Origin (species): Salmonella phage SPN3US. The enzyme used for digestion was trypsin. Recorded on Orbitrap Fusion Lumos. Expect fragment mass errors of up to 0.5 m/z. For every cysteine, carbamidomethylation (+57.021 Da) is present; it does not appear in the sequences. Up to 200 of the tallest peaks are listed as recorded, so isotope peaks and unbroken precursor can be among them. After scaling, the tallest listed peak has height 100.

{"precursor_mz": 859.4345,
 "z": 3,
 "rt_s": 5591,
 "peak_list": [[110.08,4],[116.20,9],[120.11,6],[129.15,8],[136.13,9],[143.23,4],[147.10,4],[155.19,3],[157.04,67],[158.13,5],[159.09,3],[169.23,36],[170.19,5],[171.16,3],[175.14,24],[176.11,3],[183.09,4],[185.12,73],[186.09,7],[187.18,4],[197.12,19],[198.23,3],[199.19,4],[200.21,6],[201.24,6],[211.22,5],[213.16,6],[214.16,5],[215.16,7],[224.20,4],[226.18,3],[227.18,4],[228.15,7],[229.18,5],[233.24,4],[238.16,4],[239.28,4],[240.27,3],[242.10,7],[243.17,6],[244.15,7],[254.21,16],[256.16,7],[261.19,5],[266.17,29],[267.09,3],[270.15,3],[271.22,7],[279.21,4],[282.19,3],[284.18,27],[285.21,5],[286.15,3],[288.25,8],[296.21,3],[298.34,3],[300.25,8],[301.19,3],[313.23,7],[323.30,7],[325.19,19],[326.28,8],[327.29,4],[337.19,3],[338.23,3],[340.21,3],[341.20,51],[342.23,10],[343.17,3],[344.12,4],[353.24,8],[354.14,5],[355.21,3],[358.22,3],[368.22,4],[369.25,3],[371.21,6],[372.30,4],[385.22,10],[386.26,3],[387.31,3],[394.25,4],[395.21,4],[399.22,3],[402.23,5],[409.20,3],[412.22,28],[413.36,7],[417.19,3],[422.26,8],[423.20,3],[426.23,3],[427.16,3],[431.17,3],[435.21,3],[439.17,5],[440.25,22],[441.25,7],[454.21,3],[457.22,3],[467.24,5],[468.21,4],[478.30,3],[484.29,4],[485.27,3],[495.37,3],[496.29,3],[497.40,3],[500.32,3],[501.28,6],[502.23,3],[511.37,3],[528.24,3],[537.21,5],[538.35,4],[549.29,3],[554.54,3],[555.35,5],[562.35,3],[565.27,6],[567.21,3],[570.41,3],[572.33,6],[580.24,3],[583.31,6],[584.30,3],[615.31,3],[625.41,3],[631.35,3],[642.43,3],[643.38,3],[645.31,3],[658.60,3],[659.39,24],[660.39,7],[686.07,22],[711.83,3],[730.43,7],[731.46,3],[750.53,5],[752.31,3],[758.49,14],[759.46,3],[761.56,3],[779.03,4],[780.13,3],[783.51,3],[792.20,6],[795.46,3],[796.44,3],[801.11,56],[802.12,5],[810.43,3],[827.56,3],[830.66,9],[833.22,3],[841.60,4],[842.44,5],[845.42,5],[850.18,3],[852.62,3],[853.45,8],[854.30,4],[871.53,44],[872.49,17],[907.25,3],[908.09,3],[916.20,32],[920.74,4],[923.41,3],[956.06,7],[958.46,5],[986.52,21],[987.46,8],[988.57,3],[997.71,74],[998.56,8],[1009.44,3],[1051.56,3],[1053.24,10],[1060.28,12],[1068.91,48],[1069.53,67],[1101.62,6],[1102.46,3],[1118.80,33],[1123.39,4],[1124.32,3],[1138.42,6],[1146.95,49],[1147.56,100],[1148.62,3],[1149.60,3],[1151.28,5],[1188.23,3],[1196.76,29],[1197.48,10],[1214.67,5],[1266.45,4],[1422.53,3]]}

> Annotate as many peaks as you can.
- y20++, 1147.56
- y17++, 997.71
- b2, 185.12
- a2 or y1-H2O, 157.04
- y14++, 801.11
- b4, 341.20
- y18++, 1068.91
- y8, 871.53
- y19++, 1118.80
- y16++, 916.20
- y21++, 1196.76
- b3-H2O, 266.17
- a5, 412.22
- b3, 284.18
- y6, 659.39
- y1, 175.14
- b5, 440.25
- y12++, 686.07
- y9, 986.52
- y8 isotope, 872.49
- y7, 758.49
- y3-NH3, 385.22
- imm(Y), 136.13
- y22+++, 830.66
- y9 isotope, 987.46
- y2, 288.25
- b5 isotope, 441.25
- y6 isotope, 660.39
- a3, 256.16
- b6, 583.31
- y4, 501.28
- y5, 572.33
- y10, 1101.62
- y3, 402.23
- y11, 1214.67
- y10 isotope, 1102.46
- y3-NH3 isotope, 386.26
- y7 isotope, 759.46
- b6 isotope, 584.30

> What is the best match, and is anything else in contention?
SPVGVE[Methyl]YDDTERLDDLVSAVNIR
Estimated confidence: very likely

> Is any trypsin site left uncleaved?
The peptide has 1, after R12.